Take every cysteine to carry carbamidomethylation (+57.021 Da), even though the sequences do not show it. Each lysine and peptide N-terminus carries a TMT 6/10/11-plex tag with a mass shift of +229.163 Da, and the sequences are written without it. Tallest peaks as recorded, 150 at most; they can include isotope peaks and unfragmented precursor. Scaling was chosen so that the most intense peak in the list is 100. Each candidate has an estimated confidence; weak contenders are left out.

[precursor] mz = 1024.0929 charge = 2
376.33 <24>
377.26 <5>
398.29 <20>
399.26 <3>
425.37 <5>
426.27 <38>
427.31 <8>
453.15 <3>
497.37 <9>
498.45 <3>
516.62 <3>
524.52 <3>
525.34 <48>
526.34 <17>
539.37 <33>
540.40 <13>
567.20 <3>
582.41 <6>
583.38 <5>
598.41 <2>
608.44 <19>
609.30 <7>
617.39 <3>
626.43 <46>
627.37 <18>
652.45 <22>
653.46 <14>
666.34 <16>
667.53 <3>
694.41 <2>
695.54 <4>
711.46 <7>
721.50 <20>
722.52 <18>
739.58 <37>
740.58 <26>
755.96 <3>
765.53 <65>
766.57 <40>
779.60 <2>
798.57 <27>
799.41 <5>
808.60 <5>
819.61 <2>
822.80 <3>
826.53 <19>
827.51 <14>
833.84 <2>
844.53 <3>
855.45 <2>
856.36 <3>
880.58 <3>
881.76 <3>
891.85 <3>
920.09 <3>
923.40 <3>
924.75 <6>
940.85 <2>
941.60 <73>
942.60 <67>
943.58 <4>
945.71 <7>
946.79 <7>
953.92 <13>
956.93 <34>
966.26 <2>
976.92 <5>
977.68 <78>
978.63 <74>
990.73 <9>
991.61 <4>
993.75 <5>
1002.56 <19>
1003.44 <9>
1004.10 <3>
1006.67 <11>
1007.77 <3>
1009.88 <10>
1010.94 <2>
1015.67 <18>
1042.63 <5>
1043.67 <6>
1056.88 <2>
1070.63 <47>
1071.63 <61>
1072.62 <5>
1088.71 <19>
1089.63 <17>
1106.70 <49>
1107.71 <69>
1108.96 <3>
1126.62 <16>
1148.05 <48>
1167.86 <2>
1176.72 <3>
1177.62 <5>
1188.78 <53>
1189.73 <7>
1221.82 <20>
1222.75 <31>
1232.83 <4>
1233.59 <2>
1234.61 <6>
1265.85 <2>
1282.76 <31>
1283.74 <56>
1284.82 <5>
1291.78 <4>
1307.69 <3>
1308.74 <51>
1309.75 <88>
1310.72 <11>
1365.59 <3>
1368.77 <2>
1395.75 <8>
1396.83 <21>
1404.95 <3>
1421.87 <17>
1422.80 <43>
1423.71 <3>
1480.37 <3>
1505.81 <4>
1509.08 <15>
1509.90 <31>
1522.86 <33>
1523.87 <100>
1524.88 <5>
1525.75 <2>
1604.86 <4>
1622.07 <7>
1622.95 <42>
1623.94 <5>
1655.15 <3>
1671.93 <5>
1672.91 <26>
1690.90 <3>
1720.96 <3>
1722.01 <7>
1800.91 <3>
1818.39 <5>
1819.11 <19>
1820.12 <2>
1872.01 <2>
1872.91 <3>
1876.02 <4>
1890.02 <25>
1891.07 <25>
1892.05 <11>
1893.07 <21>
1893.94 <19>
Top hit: PVVTISDEPDILYK - 99%
Elemental formula: C89[13C]8H157N17[15N]2O28
Calculated monoisotopic mass: 2046.1655 Da
Mass error: +2.8 ppm
Share of listed intensity explained: 41%
Cleavages seen: 13 of 13
Species: Homo sapiens
Residues the ladder does not order: none
Fragment annotation: y(1) (376.33), y(2) (539.37), y(3) (652.45), y(4) (765.53), y(5) (880.58), y(6) (977.68), y(7) (1106.70), y(8) (1221.82), y(9) (1308.74), y(10) (1421.87), y(11) (1522.86), y(12) (1622.07), y(13) (1720.96), b(2) (426.27), b(3) (525.34), b(4) (626.43), b(5) (739.58), b(6) (826.53), b(7) (941.60), b(8) (1070.63), b(10) (1282.76), b(11) (1395.75), b(13) (1671.93), y(7)-H2O (1088.71), y(9)-NH3 (1291.78), y(11)-NH3 (1505.81), y(12)-NH3 (1604.86), b(4)-H2O (608.44), b(5)-H2O (721.50), b(6)-H2O (808.60), a(2) (398.29), a(3) (497.37), a(4) (598.41), a(6) (798.57), a(8) (1042.63), y(1) iso1 (377.26), b(2) iso1 (427.31), b(3) iso1 (526.34), y(2) iso1 (540.40), b(4)-H2O iso1 (609.30), b(4) iso1 (627.37), y(4) iso1 (766.57)

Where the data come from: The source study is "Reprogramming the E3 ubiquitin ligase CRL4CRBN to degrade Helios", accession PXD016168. This one is from Homo sapiens. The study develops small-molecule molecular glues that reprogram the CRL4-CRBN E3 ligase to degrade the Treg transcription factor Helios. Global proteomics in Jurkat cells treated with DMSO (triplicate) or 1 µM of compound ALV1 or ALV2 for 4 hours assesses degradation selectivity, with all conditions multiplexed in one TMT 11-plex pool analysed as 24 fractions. Sample details: run type: fraction series; strain: Jurkat; material: cells; health: T-cell acute lymphoblastic leukemia cell line; time: 4 hours; tmt channels: vehicle (DMSO) x3, ALV1 1 µM, ALV2 1 µM; fraction: 8. The proteins underwent trypsin digestion. The spectra come from Orbitrap Fusion Lumos, and fragmentation was by CID. Fragment masses are of low resolution, good to about 0.5 m/z.